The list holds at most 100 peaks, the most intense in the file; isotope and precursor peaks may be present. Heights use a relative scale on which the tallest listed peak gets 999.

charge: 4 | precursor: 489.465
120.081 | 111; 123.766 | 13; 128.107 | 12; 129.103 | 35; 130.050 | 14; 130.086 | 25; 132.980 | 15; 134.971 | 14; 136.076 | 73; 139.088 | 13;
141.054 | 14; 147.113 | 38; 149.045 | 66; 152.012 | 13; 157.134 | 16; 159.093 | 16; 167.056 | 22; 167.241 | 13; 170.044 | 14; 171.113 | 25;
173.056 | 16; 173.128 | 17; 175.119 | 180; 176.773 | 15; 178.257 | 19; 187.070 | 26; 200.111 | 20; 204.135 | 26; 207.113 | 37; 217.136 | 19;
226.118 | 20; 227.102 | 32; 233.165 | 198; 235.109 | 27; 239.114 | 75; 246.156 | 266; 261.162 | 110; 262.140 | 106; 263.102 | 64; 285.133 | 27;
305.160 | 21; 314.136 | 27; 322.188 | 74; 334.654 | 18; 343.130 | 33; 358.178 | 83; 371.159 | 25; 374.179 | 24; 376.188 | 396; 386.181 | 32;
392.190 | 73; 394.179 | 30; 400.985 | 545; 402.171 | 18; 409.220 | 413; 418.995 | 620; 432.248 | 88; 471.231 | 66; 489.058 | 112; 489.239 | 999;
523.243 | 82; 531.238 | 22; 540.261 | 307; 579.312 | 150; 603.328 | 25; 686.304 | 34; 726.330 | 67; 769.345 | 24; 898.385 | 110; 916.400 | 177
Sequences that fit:
1. THFHYTEPTDGEMSFR | confident, 99%
Modifications: none | Chemical formula: C86H119N23O28S | Monoisotopic mass: 1953.8316 Da | Matched intensity: 30% | Bond coverage: 11 of 15 | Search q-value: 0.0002 | Observed mass: 1953.831 Da
Ion assignments: 409.22: y3, 540.26: y4, 175.12: y1, 916.40: b7, 120.08: immonium F, 898.39: b7-18, 523.24: b4, 239.11: b2, 322.19: y2, 136.08: immonium Y, 392.19: y3-17, 726.33: y6, 686.30: b5, 386.18: b3, 394.18: b6^2, 314.14: int(PTD), 371.16: int(PTDG), 769.35: b6-18, 305.16: y2-17, 334.65: b5-18^2

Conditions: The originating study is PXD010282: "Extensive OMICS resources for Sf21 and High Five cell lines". The study covers Spodoptera frugiperda and Trichoplusia ni. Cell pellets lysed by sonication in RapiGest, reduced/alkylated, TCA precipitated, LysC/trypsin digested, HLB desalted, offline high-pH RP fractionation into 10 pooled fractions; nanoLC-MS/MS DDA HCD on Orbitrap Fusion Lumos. Sample conditions: strain: High Five; material: cells; extract: tryptic peptides, high pH reversed-phase prefractionated; method: MaxQuant Andromeda peak list, HCD FTMS. Protease for the digest: trypsin. Fragments with a clear isotope pattern were recalculated as singly charged ions.